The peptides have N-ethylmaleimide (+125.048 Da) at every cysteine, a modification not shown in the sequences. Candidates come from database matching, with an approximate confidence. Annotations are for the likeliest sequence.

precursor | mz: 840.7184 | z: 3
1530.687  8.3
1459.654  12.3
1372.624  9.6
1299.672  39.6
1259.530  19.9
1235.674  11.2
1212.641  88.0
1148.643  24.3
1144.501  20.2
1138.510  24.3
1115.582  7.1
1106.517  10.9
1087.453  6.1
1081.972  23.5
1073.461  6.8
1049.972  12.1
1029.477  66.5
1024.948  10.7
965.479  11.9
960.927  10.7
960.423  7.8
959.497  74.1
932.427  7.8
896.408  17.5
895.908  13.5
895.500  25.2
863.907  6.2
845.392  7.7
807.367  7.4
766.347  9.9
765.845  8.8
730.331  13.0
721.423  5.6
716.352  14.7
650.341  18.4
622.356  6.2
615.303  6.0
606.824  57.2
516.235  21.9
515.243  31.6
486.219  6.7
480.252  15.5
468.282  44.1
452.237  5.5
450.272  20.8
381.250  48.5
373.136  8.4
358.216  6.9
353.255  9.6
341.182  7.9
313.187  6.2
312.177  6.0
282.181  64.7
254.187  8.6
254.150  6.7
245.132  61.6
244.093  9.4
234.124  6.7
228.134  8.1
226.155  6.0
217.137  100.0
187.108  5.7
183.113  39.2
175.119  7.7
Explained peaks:
  217.137 a(2)
  1029.477 y(9)
  245.132 b(2)
  515.243 y(9)^2
  1138.510 y(20)^2
  1081.972 y(19)^2
  516.235 y(4)
  1144.501 y(10)
  1259.530 y(11)
  896.408 y(16)^2 iso1
  716.352 y(6)
  895.908 y(16)^2
  1459.654 y(13)
  1049.972 y(19)-64^2
  965.479 y(9)-64
  1106.517 y(20)-64^2
  1024.948 y(18)^2
  960.927 y(17)^2 iso1
  766.347 y(14)^2 iso1
  1372.624 y(12)
  765.845 y(14)^2
  373.136 int. NEE
  1530.687 y(14)
  932.427 y(8)
  960.423 y(17)^2
  175.119 y(1)
  845.392 y(7)
  358.216 b(3)
  1073.461 y(19)-17^2
  486.219 int. INEE
  863.907 y(16)-64^2
  615.303 y(5)
  312.177 y(2)
  452.237 y(4)-64
Suggested sequence: MIINEELM(ox)ASLDDPSETVGM(ox)HR, confident
Molecular formula: C103H170N28O39S3 | Theoretical neutral mass: 2519.1342 Da | Precursor error: -0.3 ppm | Share of listed intensity explained: 47% | Backbone bonds with an ion: 18 of 21 | Organism: Drosophila melanogaster | Neutral mass: 2519.133 Da | Stretches of unproven order: M1-I2, L7-M8, G19-M20

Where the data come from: Taxon: Drosophila melanogaster. Recorded for this sample: strain: S2R+; material: cells; genotype: control knockdown (lacZ dsRNA). Digestion was done with trypsin. These are HCD spectra acquired on Q Exactive Plus.